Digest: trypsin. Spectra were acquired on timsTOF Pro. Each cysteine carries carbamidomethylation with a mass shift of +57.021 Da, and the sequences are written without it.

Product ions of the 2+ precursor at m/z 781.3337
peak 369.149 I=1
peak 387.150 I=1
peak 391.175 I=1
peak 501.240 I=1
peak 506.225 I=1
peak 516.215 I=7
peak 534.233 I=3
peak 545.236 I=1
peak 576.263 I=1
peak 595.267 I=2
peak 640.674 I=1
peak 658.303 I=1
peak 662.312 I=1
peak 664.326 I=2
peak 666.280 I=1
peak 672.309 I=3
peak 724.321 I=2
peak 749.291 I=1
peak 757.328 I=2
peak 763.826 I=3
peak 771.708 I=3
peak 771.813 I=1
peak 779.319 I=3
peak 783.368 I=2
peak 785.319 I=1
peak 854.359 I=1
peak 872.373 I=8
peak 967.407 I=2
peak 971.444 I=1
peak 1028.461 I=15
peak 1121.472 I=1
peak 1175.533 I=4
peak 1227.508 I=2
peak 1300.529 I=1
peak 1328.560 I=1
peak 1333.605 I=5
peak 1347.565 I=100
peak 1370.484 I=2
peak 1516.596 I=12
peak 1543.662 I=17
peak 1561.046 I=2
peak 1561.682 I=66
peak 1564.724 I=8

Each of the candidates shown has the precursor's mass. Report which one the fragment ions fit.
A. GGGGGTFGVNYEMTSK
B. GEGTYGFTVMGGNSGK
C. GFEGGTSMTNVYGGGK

Answer A: GGGGGTFGVNYEMTSK. The number of matched b and y ions is 10 for A, 0 for B and 0 for C.

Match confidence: 90%
Annotated peaks: 1561.682: parent; 1028.461: y9; 872.373: y7; 516.215: b7-H2O; 1333.605: y12; 1175.533: y10; 672.309: b9-H2O; 534.233: b7; 1227.508: b13; 724.321: y14^2; 595.267: y5; 967.407: b11; 971.444: y8; 658.303: y12-H2O^2; 369.149: b6-H2O; 854.359: y7-H2O; 1328.560: b14; 506.225: y9-NH3^2